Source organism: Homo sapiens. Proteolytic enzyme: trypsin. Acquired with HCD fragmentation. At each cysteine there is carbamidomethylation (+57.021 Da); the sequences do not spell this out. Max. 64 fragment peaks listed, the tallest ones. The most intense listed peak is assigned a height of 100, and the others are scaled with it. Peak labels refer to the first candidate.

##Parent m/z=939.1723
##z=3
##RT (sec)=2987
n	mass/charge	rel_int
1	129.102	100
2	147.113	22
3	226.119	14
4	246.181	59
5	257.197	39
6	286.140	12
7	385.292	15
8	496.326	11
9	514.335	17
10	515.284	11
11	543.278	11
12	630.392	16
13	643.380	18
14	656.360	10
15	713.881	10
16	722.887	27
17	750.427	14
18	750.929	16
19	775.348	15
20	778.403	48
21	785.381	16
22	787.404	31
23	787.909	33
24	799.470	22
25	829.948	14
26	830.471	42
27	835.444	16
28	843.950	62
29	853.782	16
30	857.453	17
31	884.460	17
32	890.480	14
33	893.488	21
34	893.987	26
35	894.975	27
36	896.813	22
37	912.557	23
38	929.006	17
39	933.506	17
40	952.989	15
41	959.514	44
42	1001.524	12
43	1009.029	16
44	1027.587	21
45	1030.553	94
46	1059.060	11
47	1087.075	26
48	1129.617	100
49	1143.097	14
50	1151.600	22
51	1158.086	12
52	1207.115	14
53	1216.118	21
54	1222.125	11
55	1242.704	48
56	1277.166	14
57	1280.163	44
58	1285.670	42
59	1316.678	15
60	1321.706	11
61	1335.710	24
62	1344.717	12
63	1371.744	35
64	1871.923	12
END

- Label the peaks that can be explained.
  147.113  y1
246.181  y2
630.392  y5
830.471  y7
959.514  y8
1030.553  y9
1129.617  y10
1242.704  y11
1371.744  y12
750.427  y13^2
894.975  y16^2
1009.029  y18^2
1087.075  y20^2
1151.600  y21^2
1216.118  y22^2
1280.163  y23^2
853.782  y23^3
257.197  b2
129.102  b2^2
385.292  b3
514.335  b4
643.380  b5
799.470  b7
912.557  b8
1027.587  b9
1316.678  b12
722.887  b13^2
787.404  b14^2
843.950  b15^2
893.488  b16^2
929.006  b17^2
1285.670  b23^2
1143.097  y21-NH3^2
1207.115  y22-H2O^2
1335.710  y24-NH3^2
496.326  b4-H2O
713.881  b13-H2O^2
778.403  b14-H2O^2
835.444  b15-NH3^2
1277.166  b23-NH3^2
933.506  precursor-NH3^3
286.140  int EGV
515.284  int KKEE
750.929  y13^2+i
787.909  b14^2+i
893.987  b16^2+i

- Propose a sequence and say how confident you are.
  {"KKKEEGVIDSSDKEIVAEAERLDVK": 0.99}